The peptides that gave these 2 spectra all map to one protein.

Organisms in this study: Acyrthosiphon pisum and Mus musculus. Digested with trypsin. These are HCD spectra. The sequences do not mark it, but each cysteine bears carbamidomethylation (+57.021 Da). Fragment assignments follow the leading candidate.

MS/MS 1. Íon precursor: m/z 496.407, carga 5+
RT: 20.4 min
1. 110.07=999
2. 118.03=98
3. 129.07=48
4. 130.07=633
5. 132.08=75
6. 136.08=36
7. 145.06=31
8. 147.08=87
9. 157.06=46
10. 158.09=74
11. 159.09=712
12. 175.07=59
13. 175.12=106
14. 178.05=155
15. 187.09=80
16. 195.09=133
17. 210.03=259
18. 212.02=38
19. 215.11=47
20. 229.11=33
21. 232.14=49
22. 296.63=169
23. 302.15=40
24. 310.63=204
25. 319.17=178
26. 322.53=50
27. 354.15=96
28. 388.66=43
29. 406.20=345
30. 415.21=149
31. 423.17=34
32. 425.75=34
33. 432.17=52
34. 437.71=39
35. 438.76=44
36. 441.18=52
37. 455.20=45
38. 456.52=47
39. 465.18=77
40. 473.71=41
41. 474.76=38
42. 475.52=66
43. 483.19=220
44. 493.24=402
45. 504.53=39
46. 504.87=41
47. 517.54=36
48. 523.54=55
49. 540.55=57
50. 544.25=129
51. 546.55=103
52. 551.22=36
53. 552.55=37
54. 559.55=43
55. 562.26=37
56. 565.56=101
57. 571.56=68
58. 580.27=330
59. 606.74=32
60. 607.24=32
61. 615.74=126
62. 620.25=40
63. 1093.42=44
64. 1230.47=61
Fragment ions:
  175.12 y1
  232.14 y2
  319.17 y3
  406.20 y4
  493.24 y5
  580.27 y6
  195.09 b2
  483.19 b6
  620.25 b7
  310.63 b7++
  354.15 b8++
  441.18 b10++
  551.22 b12++
  1230.47 b13
  615.74 b13++
  456.52 b14+++
  475.52 b15+++
  504.53 b16+++
  523.54 b17+++
  552.55 b18+++
  571.56 b19+++
  158.09 y1-NH3
  215.11 y2-NH3
  302.15 y3-NH3
  562.26 y6-H2O
  465.18 b6-H2O
  388.66 b9-H2O++
  432.17 b10-H2O++
  606.74 b13-H2O++
  455.20 a6
  145.06 int(GS)
  147.08 int(SS-CO)
  157.06 int(SS-H2O)
  175.07 int(SS)
  110.07 imm(H)
  136.08 imm(Y)
  159.09 imm(W)
  504.87 b16+++ isotope
  607.24 b13-H2O++ isotope
Putative peptide: HGSGSGHSSSYGQ(+0.98)HGSGSGWSSSSGR
Conf.: near certain, 98%
Close rivals: -

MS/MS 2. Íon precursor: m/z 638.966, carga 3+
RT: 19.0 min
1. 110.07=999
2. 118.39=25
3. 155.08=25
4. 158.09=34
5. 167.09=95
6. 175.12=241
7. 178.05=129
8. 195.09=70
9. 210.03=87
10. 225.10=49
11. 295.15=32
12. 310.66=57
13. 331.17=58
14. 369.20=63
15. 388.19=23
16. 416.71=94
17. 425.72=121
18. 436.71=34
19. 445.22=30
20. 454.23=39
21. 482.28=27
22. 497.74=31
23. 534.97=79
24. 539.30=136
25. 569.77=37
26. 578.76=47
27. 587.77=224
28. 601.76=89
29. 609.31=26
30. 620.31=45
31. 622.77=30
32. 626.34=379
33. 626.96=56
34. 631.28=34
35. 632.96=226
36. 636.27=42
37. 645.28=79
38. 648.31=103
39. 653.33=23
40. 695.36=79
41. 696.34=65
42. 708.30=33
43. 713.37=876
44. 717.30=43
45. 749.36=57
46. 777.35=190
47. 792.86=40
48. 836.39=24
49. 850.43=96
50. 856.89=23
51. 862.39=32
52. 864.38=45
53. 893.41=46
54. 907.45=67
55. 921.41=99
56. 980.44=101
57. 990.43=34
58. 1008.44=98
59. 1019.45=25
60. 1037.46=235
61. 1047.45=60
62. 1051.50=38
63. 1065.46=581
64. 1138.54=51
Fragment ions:
  175.12 y1
  369.20 y3
  482.28 y4
  539.30 y5
  626.34 y6
  713.37 y7
  850.43 y8
  425.72 y8++
  907.45 y9
  454.23 y9++
  497.74 y10++
  1051.50 y11
  1138.54 y12
  569.77 y12++
  792.86 y16++
  331.17 b3
  388.19 b4
  648.31 b6
  777.35 b7
  864.38 b8
  921.41 b9
  1008.44 b10
  1065.46 b11
  601.76 b12++
  645.28 b13++
  717.30 b15++
  158.09 y1-NH3
  295.15 y2-NH3
  609.31 y6-NH3
  695.36 y7-H2O
  696.34 y7-NH3
  416.71 y8-H2O++
  445.22 y9-H2O++
  862.39 y17-NH3++
  631.28 b6-NH3
  990.43 b10-H2O
  1047.45 b11-H2O
  636.27 b13-H2O++
  708.30 b15-H2O++
  620.31 a6
  749.36 a7
  836.39 a8
  893.41 a9
  980.44 a10
  1037.46 a11
  632.96 precursor-H2O+++
  155.08 int(GP)
  167.09 int(GH-CO)
  195.09 int(GH)
  225.10 int(HS)
  110.07 imm(H)
Putative peptide: SSRGPYESGSGHSSGLGHR
Conf.: near certain, 99%
Close rivals: -

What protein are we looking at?
Hornerin (HRNR, Q86YZ3, Homo sapiens).